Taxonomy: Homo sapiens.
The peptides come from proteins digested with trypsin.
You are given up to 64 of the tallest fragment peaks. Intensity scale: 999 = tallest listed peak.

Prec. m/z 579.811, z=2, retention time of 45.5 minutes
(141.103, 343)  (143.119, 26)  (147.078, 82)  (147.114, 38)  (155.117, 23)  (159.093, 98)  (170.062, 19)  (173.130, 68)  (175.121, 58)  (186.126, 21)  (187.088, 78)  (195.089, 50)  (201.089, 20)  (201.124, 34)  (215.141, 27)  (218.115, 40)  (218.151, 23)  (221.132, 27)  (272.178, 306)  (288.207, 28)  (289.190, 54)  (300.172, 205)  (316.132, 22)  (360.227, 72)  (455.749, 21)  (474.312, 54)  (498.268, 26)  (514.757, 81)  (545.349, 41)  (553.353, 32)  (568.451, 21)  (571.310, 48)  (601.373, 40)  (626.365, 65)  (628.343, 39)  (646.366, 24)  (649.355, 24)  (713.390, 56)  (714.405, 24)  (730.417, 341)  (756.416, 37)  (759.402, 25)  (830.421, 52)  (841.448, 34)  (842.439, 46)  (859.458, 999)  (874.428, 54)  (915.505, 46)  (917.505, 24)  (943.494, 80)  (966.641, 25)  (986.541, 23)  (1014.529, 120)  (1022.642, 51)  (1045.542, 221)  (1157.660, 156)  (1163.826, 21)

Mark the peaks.
147.114 y_1 +K
218.151 y_2 +A
289.190 y_3 +A
360.227 y_4 +A
601.373 y_6 +QL
730.417 y_7 +E
859.458 y_8 +E
1045.542 y_9 +W
300.172 b_2 +LW
201.124 y_2-17
713.390 y_7-17
841.448 y_8-18
842.439 y_8-17
514.757 y_9-17(2+)
272.178 a_2
316.132 internal WE
159.093 imm W

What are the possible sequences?
1. LWEEQLAAAK (confidence 99%)

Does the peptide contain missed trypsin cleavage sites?
Zero.